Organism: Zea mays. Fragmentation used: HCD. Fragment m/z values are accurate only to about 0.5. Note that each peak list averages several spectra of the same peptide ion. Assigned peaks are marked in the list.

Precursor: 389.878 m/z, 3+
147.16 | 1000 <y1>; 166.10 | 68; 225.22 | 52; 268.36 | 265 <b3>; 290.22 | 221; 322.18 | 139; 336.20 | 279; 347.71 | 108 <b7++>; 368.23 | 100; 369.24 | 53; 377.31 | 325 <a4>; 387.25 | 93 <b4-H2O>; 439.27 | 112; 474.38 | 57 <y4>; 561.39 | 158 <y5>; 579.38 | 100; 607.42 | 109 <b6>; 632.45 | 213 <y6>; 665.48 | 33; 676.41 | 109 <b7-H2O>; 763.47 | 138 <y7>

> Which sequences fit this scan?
{"PAVHMASVDLK": "99%"}

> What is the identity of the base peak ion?
The ion observed at m/z 147.16 is y1. It represents the last residue (K), charge 1+.

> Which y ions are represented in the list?
y1, y4, y5, y6 and y7.